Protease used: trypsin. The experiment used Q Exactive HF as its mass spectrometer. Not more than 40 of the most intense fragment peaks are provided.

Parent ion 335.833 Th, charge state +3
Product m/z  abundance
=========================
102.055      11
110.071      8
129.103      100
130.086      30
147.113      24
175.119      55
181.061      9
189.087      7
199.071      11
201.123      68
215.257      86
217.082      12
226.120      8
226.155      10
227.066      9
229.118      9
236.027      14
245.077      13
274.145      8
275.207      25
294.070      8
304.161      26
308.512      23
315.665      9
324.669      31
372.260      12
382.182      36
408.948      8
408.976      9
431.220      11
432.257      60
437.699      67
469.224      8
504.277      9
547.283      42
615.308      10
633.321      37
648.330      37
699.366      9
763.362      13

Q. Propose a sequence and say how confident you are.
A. IEDTDKER
Assignment confidence: near certain, 99%

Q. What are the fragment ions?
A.
175.119 y1
304.161 y2
432.257 y3
547.283 y4
274.145 y4²⁺
648.330 y5
324.669 y5²⁺
763.362 y6
382.182 y6²⁺
315.665 y5-H2O²⁺
437.699 y7-H2O²⁺
102.055 immonium E

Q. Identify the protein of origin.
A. Glutamate--tRNA ligase (gltX, B9L8W1, Nautilia profundicola), residues 38 to 45.

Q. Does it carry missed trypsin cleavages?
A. 1 in total, after K6.